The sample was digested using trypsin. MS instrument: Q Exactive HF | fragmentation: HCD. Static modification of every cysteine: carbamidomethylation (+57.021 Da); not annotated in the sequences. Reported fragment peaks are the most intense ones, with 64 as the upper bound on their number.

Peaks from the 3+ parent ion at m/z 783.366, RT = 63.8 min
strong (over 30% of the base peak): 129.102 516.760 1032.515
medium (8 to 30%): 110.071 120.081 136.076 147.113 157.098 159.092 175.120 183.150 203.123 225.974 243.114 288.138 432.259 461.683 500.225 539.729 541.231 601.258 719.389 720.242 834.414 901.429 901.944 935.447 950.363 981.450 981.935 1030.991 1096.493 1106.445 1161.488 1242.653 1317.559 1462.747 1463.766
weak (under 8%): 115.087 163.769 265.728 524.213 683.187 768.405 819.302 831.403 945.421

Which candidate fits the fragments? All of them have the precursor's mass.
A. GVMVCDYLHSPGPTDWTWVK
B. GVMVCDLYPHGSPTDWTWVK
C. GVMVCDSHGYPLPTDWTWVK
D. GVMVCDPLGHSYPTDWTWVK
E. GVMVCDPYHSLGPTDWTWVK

C, peptide GVMVCDSHGYPLPTDWTWVK. The b and y ions that match come to 13 for A, 13 for B, 16 for C, 13 for D and 13 for E.

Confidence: 99%
Peak annotations:
147.113: y1 +K
432.259: y3 +WV
719.389: y5 +WT
834.414: y6 +D
935.447: y7 +T
1032.515: y8 +P
516.760: y8++
1242.653: y10 +PL
1462.747: y12 +GY
901.429: y15++ +DSH
981.450: y16++ +C
1030.991: y17++ +V
1096.493: y18++ +M
157.098: b2 +GV
288.138: b3 +M
1106.445: b10
129.102: a2
110.071: immonium H
136.076: immonium Y
159.092: immonium W